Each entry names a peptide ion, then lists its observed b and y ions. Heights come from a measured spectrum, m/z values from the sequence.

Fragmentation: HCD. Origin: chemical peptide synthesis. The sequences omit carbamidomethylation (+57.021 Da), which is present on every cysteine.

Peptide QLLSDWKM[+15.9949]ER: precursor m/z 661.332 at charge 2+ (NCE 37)
175.12,0.900 y1;
242.15,1.000 b2;
304.16,0.350 y2;
355.23,0.400 b3;
383.19,0.350 y5++;
440.70,0.100 y6++;
451.20,0.475 y3;
484.22,0.400 y7++;
540.76,0.200 y8++;
579.29,0.575 y4;
597.30,0.075 y9++;
765.37,0.750 y5;
880.40,0.350 y6;
967.43,0.850 y7;
1080.51,0.575 y8;
1193.60,0.025 y9

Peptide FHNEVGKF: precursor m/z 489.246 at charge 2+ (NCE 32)
166.09,0.400 y1;
285.13,1.000 b2;
294.18,0.160 y2;
351.20,0.230 y3;
399.18,0.230 b3;
406.71,0.070 b7++;
415.71,0.620 y7++;
450.27,0.120 y4;
528.22,0.340 b4;
579.31,0.050 y5;
627.29,0.220 b5;
684.31,0.200 b6;
693.36,0.410 y6;
812.40,0.050 b7;
830.42,0.100 y7

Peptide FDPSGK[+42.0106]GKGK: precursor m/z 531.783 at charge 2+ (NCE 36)
147.11,0.070 y1;
204.13,0.080 y2;
263.10,0.150 b2;
332.23,0.030 y3;
352.21,0.050 y7++;
389.25,0.130 y4;
400.73,1.000 y8++;
458.25,0.050 y9++;
559.36,0.040 y5;
616.38,0.300 y6;
703.41,0.460 y7;
800.46,0.500 y8;
915.49,0.040 y9

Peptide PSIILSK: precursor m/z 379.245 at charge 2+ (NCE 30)
147.11,0.240 y1;
185.09,0.380 b2;
234.14,0.610 y2;
298.18,0.290 b3;
347.23,0.480 y3;
411.26,0.190 b4;
460.31,0.330 y4;
524.34,0.040 b5;
573.40,0.300 y5;
660.43,1.000 y6

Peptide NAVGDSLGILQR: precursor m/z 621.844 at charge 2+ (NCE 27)
175.12,0.030 y1;
186.09,0.320 b2;
285.16,0.360 b3;
303.18,0.040 y2;
342.18,0.020 b4;
416.26,0.110 y3;
457.20,0.020 b5;
529.30,0.050 y10++;
544.24,0.010 b6;
564.82,0.020 y11++;
586.37,0.260 y5;
699.45,0.090 y6;
786.48,0.170 y7;
901.51,0.120 y8;
940.51,0.030 b10;
958.53,1.000 y9;
1057.60,0.310 y10

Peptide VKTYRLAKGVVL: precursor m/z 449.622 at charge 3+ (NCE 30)
132.10,0.350 y1;
228.17,0.170 b2;
231.17,0.280 y2;
324.70,0.010 b5++;
329.22,0.020 b3;
416.76,0.040 b7++;
428.29,0.010 y8++;
480.80,0.810 b8++;
509.31,0.340 b9++;
509.82,0.250 y9++;
515.36,0.020 y5;
558.85,0.570 b10++;
560.35,1.000 y10++;
586.39,0.020 y6;
608.38,0.100 b11++;
624.40,0.570 y11++;
648.38,0.010 b5;
832.50,0.050 b7;
960.60,0.030 b8;
1017.62,0.050 b9;
1018.64,0.030 y9;
1116.69,0.010 b10

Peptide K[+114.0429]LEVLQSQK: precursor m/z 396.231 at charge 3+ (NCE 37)
147.11,1.000 y1;
275.17,0.180 y2;
356.23,0.500 b2;
362.20,0.820 y3;
485.27,0.770 b3;
490.26,0.420 y4;
584.34,0.360 b4;
603.35,0.440 y5;
702.41,0.190 y6

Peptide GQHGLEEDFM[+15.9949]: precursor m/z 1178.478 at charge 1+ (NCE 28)
166.05,0.060 y1;
186.09,0.010 b2;
313.12,0.130 y2;
323.15,0.350 b3;
380.17,0.460 b4;
428.15,0.060 y3;
493.25,0.720 b5;
557.19,0.040 y4;
622.29,0.830 b6;
686.23,0.040 y5;
751.34,0.650 b7;
799.32,0.040 y6;
856.34,0.150 y7;
866.36,1.000 b8;
993.40,0.670 y8;
1013.43,0.890 b9

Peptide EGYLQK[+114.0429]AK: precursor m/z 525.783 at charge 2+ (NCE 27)
147.11,0.200 y1;
187.07,0.120 b2;
218.15,0.290 y2;
294.68,0.010 y4++;
350.13,0.290 b3;
351.22,0.170 y5++;
417.21,0.200 b6++;
432.75,0.200 y6++;
460.29,0.790 y3;
463.22,0.050 b4;
588.35,1.000 y4;
591.28,0.030 b5;
701.43,0.590 y5;
833.42,0.020 b6;
864.49,0.110 y6;
904.45,0.040 b7;
921.52,0.060 y7

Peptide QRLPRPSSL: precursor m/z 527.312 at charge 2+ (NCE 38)
132.10,0.140 y1;
219.13,0.180 y2;
285.17,0.290 b2;
306.17,0.040 y3;
326.21,0.270 b5++;
328.69,0.050 y6++;
398.25,0.150 b3;
403.22,0.250 y4;
418.25,0.090 b7++;
461.76,0.550 b8++;
463.28,0.070 y8++;
495.30,0.020 b4;
559.32,0.090 y5;
651.40,0.060 b5;
656.37,1.000 y6;
769.46,0.660 y7

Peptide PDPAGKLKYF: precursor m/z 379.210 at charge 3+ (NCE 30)
166.09,0.710 y1;
213.09,1.000 b2;
310.14,0.110 b3;
329.15,0.370 y2;
378.23,0.030 y6++;
381.18,0.070 b4;
404.24,0.020 b8++;
413.74,0.100 y7++;
438.20,0.120 b5;
457.24,0.220 y3;
462.27,0.820 y8++;
519.78,0.120 y9++;
566.29,0.040 b6;
570.33,0.160 y4;
698.42,0.040 y5;
755.45,0.190 y6;
826.48,0.220 y7